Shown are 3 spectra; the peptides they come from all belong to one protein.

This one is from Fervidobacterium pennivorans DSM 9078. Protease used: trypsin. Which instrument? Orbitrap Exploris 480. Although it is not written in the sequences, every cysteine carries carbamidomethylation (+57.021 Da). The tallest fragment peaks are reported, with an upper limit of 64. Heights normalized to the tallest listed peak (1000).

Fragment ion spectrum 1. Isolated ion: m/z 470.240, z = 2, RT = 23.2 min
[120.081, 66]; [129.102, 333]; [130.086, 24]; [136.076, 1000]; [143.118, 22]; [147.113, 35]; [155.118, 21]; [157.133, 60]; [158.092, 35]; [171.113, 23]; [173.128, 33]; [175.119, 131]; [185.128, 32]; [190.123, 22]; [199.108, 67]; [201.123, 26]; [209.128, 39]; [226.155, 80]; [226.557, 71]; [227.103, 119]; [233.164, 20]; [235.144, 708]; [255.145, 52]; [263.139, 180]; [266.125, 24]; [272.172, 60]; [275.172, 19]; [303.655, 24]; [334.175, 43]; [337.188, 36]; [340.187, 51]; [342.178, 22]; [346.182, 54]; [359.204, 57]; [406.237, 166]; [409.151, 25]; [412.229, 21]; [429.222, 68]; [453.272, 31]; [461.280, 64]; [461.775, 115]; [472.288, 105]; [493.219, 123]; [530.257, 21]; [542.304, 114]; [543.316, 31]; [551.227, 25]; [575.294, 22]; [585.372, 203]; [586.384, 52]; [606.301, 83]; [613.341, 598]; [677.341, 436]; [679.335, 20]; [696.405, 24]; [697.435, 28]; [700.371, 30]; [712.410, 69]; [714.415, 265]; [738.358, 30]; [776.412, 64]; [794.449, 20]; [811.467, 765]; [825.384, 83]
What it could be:
  YVALM[+15.9949]NGR - 99%
Matched peaks: 175.119 -> y1; 346.182 -> y3; 493.219 -> y4; 606.301 -> y5; 303.655 -> y5++; 677.341 -> y6; 776.412 -> y7; 263.139 -> b2; 334.175 -> b3; 158.092 -> y1-NH3; 429.222 -> y4-CH4SO; 542.304 -> y5-CH4SO; 613.341 -> y6-CH4SO; 712.410 -> y7-CH4SO; 235.144 -> a2; 136.076 -> imm Y
Likely also present: KPELLSPR (2+, m/z 470.28): 226.155 -> b2; 272.172 -> y2; 359.204 -> y3; 472.288 -> y4; 585.372 -> y5; 714.415 -> y6; 811.467 -> y7

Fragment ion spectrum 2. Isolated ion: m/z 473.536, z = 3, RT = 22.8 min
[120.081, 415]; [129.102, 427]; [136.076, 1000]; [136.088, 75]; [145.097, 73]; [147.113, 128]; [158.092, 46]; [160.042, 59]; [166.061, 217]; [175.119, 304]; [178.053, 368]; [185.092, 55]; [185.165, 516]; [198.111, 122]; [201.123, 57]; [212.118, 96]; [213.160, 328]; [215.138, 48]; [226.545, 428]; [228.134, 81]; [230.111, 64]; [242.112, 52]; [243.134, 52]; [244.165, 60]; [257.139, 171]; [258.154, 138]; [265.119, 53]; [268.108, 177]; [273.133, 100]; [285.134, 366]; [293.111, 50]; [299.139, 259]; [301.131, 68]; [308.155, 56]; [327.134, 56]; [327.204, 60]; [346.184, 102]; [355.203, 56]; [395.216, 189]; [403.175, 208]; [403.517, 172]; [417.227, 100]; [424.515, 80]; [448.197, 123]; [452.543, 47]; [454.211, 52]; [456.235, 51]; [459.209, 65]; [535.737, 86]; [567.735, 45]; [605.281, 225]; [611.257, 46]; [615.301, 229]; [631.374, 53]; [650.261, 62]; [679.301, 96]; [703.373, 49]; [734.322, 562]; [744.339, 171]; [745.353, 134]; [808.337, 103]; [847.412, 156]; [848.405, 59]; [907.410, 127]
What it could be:
  FHYYEGYHM[+15.9949]R - 99%
Matched peaks: 175.119 -> y1; 459.209 -> y3; 230.111 -> y3++; 679.301 -> y5; 808.337 -> y6; 567.735 -> y8++; 424.515 -> y9+++; 285.134 -> b2; 448.197 -> b3; 611.257 -> b4; 158.092 -> y1-NH3; 258.154 -> y2-CH4SO; 395.216 -> y3-CH4SO; 198.111 -> y3-CH4SO++; 615.301 -> y5-CH4SO; 744.339 -> y6-CH4SO; 535.737 -> y8-CH4SO++; 257.139 -> a2; 120.081 -> imm F; 136.076 -> imm Y

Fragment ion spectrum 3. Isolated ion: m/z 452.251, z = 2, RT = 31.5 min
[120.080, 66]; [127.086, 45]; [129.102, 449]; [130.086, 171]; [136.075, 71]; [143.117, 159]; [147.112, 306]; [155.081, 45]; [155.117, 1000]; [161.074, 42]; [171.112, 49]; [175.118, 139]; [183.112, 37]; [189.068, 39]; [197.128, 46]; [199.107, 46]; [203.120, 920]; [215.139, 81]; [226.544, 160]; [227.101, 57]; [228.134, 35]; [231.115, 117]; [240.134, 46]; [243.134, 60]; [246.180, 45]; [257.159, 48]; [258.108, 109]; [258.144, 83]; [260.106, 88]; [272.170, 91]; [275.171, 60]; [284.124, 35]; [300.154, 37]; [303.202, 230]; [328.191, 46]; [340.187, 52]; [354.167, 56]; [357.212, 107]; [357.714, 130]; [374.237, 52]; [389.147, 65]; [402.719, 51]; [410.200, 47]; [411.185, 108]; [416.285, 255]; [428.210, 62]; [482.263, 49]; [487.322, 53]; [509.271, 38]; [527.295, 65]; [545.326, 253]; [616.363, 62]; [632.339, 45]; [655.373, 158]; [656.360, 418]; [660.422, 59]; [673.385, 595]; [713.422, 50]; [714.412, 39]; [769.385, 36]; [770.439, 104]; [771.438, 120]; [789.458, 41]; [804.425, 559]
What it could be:
  VMQELGVK - 99%
Matched peaks: 147.112 -> y1; 246.180 -> y2; 303.202 -> y3; 416.285 -> y4; 545.326 -> y5; 673.385 -> y6; 804.425 -> y7; 402.719 -> y7++; 231.115 -> b2; 129.102 -> y1-H2O; 130.086 -> y1-NH3; 655.373 -> y6-H2O; 656.360 -> y6-NH3; 328.191 -> y6-H2O++; 203.120 -> a2; 143.117 -> int LG-CO; 171.112 -> int LG; 215.139 -> int EL-CO; 243.134 -> int EL; 258.108 -> int QE; 260.106 -> int MQ; 300.154 -> int ELG; 389.147 -> int MQE; 428.210 -> int QELG
Likely also present: MGPELVQK (2+, m/z 451.24): 189.068 -> b2; 275.171 -> y2; 374.237 -> y3; 487.322 -> y4; 616.363 -> y5; 713.422 -> y6; 770.439 -> y7

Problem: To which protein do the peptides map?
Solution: Purine nucleoside phosphorylase (Ferpe_0172, H9U9Y0).

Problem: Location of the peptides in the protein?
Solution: YVALMNGR (79-86), FHYYEGYHMR (87-96), VMQELGVK (104-111).

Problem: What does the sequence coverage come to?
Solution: 9% coverage, from 26 of 277 residues.